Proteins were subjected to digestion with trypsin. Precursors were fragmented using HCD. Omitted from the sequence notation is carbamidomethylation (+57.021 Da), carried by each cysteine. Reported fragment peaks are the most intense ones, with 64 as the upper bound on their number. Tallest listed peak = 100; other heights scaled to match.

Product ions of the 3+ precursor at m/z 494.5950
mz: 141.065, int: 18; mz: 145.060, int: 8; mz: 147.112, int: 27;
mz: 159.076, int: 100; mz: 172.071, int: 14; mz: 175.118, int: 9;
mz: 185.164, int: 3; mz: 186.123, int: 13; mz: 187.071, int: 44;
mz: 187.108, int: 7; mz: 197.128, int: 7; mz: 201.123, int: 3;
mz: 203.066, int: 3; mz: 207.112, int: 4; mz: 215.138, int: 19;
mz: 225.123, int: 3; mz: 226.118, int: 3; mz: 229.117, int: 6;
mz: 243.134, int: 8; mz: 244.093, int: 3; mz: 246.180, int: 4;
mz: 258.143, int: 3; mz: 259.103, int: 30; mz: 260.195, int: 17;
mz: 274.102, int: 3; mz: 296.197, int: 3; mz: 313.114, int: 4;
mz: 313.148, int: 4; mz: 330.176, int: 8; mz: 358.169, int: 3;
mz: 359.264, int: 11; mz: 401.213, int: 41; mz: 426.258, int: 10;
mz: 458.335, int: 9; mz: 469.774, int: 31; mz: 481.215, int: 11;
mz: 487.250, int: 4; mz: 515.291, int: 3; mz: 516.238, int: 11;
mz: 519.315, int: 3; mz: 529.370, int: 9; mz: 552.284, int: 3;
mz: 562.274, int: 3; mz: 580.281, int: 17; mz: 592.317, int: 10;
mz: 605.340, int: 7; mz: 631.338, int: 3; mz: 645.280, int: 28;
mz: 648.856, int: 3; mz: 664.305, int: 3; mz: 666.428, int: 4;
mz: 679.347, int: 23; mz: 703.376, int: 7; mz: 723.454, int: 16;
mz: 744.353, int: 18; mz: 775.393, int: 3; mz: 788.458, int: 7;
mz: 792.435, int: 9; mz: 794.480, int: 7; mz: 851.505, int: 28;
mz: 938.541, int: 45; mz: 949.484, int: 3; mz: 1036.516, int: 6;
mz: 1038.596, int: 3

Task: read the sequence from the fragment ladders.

Neutral mass 1480.763 Da (precursor m/z 494.5950, 3+).

Here is the y series, read from the C-terminus and starting from water plus a proton (19.018):
y1 147.112: +128.094 = K
y2 260.195: +113.083 = L/I
y3 359.264: +99.069 = V
y4 458.335: +99.071 = V
y5 529.370: +71.035 = A
y6 666.428: +137.058 = H
y7 723.454: +57.026 = G
y8 794.480: +71.026 = A
y9 851.505: +57.025 = G
y10 938.541: +87.036 = S
Intact peptide (MH+) less the final y ion: 543.23 = an unread stretch

b series (read from the N-terminus; start 1.007, a proton):
b(n) 187.071: +186.064 = maybe W, or A + D, or E + G; order not shown
b(n) 274.102: +87.031 = S

b 274.102 plus y 938.541 differs from the neutral mass plus two protons by 270.13 = maybe N + R; order not shown

Reading, N- to C-terminus: (186.064 Da)S(270.13 Da)SGAGHAVVLK (unresolved stretches are given as masses). L is written for L/I.

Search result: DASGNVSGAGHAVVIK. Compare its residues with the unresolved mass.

186.064 = DA (calculated 186.064)
270.13 = GNV (calculated 270.133)
Total: 1480.763 Da calculated, 1480.763 Da from the precursor.

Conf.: 99%
Peak annotations: a2 (159.076), y10 (938.541), b2 (187.071), y10²⁺ (469.774), internal SGN (259.103), y9 (851.505), y1 (147.112), y2 (260.195), y7 (723.454), internal GN (172.071), y3 (359.264), y9²⁺ (426.258), y5 (529.370), y4 (458.335), internal SG (145.060), y8 (794.480), internal VS (187.108), y6 (666.428), b4-H2O (313.114), b3 (274.102), internal SGNV (358.169)
Looks chimeric with: ELVEDPER, charge 2, m/z 493.74; its peaks: y1 (175.118), b2 (243.134), y3 (401.213), y4 (516.238), y5 (645.280), y6 (744.353)